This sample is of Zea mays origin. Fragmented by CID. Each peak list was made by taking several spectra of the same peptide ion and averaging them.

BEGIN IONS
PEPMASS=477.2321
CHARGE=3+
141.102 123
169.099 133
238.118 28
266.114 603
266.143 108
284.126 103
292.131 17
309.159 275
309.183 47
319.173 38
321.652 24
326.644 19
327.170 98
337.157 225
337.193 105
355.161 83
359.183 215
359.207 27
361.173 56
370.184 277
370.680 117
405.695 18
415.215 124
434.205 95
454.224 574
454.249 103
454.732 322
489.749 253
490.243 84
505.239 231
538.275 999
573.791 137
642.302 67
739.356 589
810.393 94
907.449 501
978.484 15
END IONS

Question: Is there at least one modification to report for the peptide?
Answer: No, none to report.

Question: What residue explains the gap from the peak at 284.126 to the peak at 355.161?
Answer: The spacing comes out at 71.035. That corresponds to alanine (A), residue mass 71.037.

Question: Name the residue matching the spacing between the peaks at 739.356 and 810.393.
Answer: Spacing 71.037 -> alanine (A), residue mass 71.037.

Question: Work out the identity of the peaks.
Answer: 538.28 y11^2, 266.11 b3-H2O, 739.36 y7, 454.22 y9^2, 907.45 y9, 454.73 y9^2 M+1, 370.18 y7^2, 489.75 y10^2, 505.24 y5, 337.16 b4-H2O, 573.79 y12^2, 169.10 internal-PA, 415.22 y13^3, 141.10 internal-PA-CO, 370.68 y7^2 M+1, 337.19 internal-PAPA, 284.13 b3, 327.17 a4, 434.21 b5-H2O, 810.39 y8, 490.24 y10^2 M+1, 355.16 b4, 642.30 y6, 361.17 y7-H2O^2, 319.17 y3, 321.65 y6^2, 405.70 y8^2, 978.48 y10

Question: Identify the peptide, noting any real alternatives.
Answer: EGPAPAPAPHGEGSR
Assignment confidence: almost certain